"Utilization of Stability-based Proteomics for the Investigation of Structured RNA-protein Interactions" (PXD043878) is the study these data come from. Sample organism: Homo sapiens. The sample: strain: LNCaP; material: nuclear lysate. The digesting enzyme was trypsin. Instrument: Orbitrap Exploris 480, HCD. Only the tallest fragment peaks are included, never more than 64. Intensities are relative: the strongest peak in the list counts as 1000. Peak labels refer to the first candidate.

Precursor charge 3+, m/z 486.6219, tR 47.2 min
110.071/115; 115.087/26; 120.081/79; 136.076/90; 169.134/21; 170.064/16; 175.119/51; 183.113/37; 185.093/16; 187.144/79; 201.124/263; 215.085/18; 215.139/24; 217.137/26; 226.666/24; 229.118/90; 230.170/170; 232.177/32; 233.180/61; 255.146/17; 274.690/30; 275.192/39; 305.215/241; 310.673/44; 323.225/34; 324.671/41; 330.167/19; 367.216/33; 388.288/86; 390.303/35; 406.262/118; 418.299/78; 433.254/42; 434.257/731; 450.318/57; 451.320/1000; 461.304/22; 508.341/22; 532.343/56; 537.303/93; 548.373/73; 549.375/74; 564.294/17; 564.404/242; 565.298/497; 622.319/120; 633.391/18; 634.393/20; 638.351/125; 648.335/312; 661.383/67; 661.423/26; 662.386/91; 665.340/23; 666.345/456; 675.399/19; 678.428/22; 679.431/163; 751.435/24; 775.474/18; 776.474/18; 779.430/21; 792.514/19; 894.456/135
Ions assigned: y1 +K[TMTpro] at 451.320; y2 +L at 564.404; y3 +D at 679.431; y4 +L at 792.514; b1 +[TMTpro]-E at 434.257; b2 +M at 565.298; b3 +T at 666.345; b4 +L at 779.430; b5 +D at 894.456; y3-H2O at 661.423; b3-H2O at 648.335; a1 at 406.262; a2 at 537.303; a3 at 638.351; a4 at 751.435; internal TL-CO at 187.144; internal LD-CO at 201.124; internal TL at 215.139; internal LD at 229.118; internal TLD at 330.167; intact tag at 305.215
Matches:
1) [TMTpro]-EMTLDLK[TMTpro] | 99%
Calculated monoisotopic mass: 1456.8456 Da
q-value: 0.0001
Neutral mass: 1456.844 Da